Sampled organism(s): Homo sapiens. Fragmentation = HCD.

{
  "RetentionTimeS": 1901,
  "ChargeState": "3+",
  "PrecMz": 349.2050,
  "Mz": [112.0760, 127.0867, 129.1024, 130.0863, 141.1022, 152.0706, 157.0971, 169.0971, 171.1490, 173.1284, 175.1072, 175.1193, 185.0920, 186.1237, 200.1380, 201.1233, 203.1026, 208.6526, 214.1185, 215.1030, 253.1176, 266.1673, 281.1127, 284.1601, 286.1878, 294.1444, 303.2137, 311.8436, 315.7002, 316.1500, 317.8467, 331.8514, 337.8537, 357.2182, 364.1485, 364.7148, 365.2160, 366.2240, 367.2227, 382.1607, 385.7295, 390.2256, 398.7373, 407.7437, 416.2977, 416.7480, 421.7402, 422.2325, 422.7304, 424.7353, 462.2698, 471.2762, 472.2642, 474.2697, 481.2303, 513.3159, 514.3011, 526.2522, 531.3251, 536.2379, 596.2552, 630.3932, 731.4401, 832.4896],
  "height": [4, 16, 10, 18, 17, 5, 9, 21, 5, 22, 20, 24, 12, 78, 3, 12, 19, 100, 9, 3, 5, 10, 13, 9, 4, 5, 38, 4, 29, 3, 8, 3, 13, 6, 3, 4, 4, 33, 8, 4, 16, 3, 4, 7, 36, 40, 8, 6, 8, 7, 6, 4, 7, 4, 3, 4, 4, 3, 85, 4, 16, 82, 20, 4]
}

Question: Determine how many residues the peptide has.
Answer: 9 residues in total.

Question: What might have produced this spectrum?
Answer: NVTTVDLKR (very high, 99%)

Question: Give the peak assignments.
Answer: 173.13: internal VT-CO; 175.11: internal TT-CO; 175.12: y1; 185.09: internal TT-H2O; 186.12: a2; 200.14: y3-NH3²⁺; 201.12: internal VT; 203.10: internal TT; 208.65: y3²⁺; 214.12: b2; 215.10: internal VD; 266.17: y4²⁺; 286.19: y2-NH3; 303.21: y2; 315.70: y5²⁺; 316.15: internal TVD; 357.22: y6-H2O²⁺; 366.22: y6²⁺; 407.74: y7-H2O²⁺; 416.30: y3; 416.75: y7²⁺; 513.32: y4-H2O; 514.30: y4-NH3; 531.33: y4; 630.39: y5; 731.44: y6; 832.49: y7